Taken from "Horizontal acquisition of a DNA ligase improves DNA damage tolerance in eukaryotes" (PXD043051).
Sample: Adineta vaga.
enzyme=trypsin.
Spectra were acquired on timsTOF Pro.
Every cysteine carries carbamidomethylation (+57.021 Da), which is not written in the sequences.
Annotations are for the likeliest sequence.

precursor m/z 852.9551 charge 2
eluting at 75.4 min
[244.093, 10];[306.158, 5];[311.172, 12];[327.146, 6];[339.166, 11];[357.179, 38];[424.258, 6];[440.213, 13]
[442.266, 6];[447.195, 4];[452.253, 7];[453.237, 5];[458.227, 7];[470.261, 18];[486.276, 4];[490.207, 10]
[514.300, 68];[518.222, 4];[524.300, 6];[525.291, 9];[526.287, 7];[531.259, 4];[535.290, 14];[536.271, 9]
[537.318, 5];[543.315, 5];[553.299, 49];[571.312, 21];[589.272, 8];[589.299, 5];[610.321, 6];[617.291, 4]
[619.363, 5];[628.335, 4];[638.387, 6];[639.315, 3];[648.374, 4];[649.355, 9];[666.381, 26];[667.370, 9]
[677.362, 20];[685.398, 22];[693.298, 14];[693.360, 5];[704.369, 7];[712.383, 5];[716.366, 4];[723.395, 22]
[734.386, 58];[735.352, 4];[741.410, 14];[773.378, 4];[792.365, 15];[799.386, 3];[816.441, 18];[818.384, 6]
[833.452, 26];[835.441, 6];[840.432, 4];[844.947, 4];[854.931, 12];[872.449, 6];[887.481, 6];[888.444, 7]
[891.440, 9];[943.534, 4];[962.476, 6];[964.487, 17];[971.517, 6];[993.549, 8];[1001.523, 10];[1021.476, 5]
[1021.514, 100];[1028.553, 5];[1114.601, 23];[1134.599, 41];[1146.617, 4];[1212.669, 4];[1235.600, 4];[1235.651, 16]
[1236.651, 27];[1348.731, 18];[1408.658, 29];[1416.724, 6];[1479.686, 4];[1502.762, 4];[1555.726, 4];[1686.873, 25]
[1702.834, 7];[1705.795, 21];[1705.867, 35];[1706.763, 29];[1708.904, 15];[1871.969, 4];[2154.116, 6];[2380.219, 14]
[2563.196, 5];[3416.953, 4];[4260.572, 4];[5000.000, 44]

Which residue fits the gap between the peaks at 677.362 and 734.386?
A gap of 57.024 fits glycine (G), residue mass 57.021.

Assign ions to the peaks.
mz,ion
514.300,y5
677.362,y6 +Y
734.386,y7 +G
833.452,y8 +V
964.487,y9 +M
1021.514,y10 +G
1134.599,y11 +I
1235.651,y12 +T
1348.731,y13 +L
244.093,b2 +EN
357.179,b3 +I
470.261,b4 +L
571.312,b5 +T
741.410,b7 +IG
872.449,b8 +M
971.517,b9 +V
1028.553,b10 +G
339.166,b3-H2O
452.253,b4-H2O
453.237,b4-NH3
553.299,b5-H2O
666.381,b6-H2O
667.370,b6-NH3
723.395,b7-H2O
442.266,a4
543.315,a5
943.534,a9
311.172,int(PNV)

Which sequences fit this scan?
  ENILTIGMVGYPNVGK, probability 99%
Probable second peptide in the scan: FFPSDFAVVSGGADMR, charge 2, m/z 851.90; its peaks: y2 306.158, y7 693.298, y8 792.365, y9 891.440, y10 962.476, y14 1408.658, y15 1555.726